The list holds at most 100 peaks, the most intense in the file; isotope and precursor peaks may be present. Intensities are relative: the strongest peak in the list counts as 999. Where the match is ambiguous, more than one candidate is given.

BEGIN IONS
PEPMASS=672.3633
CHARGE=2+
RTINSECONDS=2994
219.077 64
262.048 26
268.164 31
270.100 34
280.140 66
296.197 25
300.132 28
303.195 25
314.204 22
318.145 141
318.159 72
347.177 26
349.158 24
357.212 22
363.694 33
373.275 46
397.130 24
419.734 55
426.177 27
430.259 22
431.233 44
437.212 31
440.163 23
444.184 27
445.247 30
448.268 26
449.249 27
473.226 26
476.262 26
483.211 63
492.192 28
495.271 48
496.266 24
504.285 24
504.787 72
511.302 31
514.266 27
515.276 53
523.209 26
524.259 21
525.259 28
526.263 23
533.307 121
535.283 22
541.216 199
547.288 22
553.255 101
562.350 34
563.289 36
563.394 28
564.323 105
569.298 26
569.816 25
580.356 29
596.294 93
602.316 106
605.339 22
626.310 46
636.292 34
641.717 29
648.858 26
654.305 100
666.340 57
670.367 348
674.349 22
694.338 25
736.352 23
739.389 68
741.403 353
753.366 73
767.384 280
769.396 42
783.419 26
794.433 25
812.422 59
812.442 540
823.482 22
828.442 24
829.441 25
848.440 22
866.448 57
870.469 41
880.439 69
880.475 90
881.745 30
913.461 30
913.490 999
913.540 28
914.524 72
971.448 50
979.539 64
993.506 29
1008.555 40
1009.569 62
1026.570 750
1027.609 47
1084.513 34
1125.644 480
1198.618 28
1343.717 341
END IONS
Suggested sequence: SMVLTAAHC[Carbamidomethyl]LIK 0.99
Modifications: carbamidomethylation on C9
Theoretical neutral mass: 1342.7101 Da
Matched intensity: 58%
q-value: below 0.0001
Neutral mass: 1342.712 Da
Order not shown by the fragments: S1-M2, I11-K12
Annotation: y3 373.275 | y4 533.307 | y5 670.367 | y6 741.403 | y7 812.442 | y8 913.490 | y9 1026.570 | y10 1125.644 | b2 219.077 | b3 318.145 | b4 431.233 | b7 674.349 | b9 971.448 | b10 1084.513 | y9-H2O 1008.555 | y9-H2O^2 504.787 | b3-H2O 300.132 | b5-H2O 514.266 | precursor 1343.717 | internal AAH 280.140 | internal VLT-H2O 296.197 | internal VLT 314.204 | internal LTAA 357.212 | internal MVLT 445.247 | internal HC[Carbamidomethyl]LI 524.259

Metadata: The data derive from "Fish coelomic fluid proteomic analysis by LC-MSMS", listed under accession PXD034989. enzyme=trypsin. The mass spectrometer was timsTOF Pro.